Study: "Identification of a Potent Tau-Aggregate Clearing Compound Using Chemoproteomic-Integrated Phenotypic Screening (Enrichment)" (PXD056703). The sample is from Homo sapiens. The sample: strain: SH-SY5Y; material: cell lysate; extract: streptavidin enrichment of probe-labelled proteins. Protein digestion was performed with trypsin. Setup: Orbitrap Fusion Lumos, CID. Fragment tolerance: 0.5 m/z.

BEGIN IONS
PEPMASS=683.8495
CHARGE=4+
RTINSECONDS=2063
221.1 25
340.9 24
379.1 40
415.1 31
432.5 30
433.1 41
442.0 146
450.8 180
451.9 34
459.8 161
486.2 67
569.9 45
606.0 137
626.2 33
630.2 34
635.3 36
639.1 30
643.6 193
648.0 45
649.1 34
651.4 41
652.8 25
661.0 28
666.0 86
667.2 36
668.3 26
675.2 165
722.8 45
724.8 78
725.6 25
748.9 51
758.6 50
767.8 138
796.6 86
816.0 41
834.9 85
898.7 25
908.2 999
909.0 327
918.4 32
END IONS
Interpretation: GSSGGSGAK[+229.1629]PSDAASEAARPATSTLNR (90%)
Mods: a TMT 6/10/11-plex tag on K9 | Elemental formula: C107[13C]4H187N36[15N]O43 | Precursor mass error: +0.0 ppm | Intensity explained: 54% | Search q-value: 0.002 | Organism: Homo sapiens | Precursor neutral mass: 2731.369 Da | Residues the ladder does not order: G1-S3, G7-K9, P10-S11, A14-R27
Peak labels: 908.2 (y18 2+) | 450.8 (b9-H2O 2+) | 459.8 (b9 2+) | 767.8 (y21 3+) | 606.0 (y18 3+) | 796.6 (y22 3+) | 834.9 (y24 3+) | 758.6 (y15 2+) | 722.8 (y14 2+) | 816.0 (y16 2+) | 433.1 (b6) | 918.4 (b9) | 415.1 (b6-H2O)